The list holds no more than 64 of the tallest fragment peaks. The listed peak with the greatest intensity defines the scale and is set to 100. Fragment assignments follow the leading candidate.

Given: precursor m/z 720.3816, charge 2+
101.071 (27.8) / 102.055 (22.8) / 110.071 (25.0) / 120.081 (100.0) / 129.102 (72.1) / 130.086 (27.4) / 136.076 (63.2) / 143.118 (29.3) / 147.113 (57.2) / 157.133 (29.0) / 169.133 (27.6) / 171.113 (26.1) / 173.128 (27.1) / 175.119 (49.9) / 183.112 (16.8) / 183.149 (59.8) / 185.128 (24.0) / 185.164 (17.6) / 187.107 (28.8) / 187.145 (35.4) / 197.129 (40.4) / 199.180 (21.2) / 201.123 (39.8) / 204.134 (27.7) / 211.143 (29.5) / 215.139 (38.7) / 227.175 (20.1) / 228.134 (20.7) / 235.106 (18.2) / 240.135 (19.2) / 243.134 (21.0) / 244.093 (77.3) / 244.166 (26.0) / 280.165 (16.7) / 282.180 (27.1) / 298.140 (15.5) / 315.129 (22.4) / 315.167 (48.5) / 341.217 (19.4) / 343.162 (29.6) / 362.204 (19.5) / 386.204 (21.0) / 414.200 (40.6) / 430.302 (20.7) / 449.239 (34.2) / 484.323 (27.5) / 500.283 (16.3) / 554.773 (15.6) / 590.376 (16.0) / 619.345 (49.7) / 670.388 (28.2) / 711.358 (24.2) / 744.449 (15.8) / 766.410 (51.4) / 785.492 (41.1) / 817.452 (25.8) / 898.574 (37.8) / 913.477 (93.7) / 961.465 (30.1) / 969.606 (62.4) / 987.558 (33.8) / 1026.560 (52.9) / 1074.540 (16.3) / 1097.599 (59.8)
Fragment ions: 147.113 is y1; 204.134 is y2; 362.204 is y4; 449.239 is y5; 619.345 is y7; 766.410 is y8; 913.477 is y9; 1026.560 is y10; 1097.599 is y11; 244.093 is b3; 343.162 is b4; 414.200 is b5; 129.102 is y1-H2O; 130.086 is y1-NH3; 187.107 is y2-NH3; 101.071 is a2; 315.167 is a4; 386.204 is a5; 120.081 is imm. F
Interpretation: AGDVAIFFGLSGTGK, confident, 99%
Mods: none | Theoretical neutral mass: 1438.7456 Da | Error: +2.1 ppm | Protein: Phosphoenolpyruvate carboxykinase (ATP) (pckA, Q9KNK0) | Location: 241-255 | Taxon: Vibrio cholerae | Residues whose order the peaks leave open: A1-D3, G9-L10, G12-T13

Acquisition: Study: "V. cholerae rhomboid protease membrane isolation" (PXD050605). The analysed material came from Vibrio cholerae O1 biovar El Tor str. N16961. The sample: strain: N16961; material: membrane fraction; fraction: gel band 10. Digestion was done with trypsin. Tandem mass spectra were obtained on Orbitrap Fusion Lumos.